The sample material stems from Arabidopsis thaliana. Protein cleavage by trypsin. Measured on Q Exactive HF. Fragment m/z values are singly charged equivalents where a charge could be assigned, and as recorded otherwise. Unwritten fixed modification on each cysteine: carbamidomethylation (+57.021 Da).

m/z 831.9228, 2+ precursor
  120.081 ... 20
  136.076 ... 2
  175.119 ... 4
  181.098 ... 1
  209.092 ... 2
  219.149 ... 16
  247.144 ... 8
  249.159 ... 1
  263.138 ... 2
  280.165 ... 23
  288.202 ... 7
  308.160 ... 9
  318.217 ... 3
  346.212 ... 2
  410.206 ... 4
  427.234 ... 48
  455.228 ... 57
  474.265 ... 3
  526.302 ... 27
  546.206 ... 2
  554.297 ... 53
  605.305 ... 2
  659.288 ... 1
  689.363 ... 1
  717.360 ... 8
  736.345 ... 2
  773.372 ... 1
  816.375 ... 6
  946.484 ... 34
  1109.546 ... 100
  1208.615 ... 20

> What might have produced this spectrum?
[Gln->pyro-Glu]-QPVFVYIPMMGELR
Probability: 99%

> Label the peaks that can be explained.
175.119	y1
288.202	y2
474.265	y4
605.305	y5
736.345	y6
946.484	y8
1109.546	y9
1208.615	y10
209.092	b2
308.160	b3
455.228	b4
554.297	b5
717.360	b6
816.375	y7-NH3
181.098	a2
280.165	a3
427.234	a4
526.302	a5
689.363	a6
219.149	int. VF-CO
247.144	int. VF
263.138	int. VY
346.212	int. VFV
410.206	int. FVY
546.206	int. PMMGE
659.288	int. PMMGEL
120.081	imm. F
136.076	imm. Y

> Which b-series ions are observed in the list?
b2, b3, b4, b5 and b6.

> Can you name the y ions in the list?
y1, y2, y4, y5, y6, y8, y9 and y10.

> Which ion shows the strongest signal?
Assignment for m/z 1109.546: y9, i.e. the last 9 residues (YIPMMGELR), charge 1+.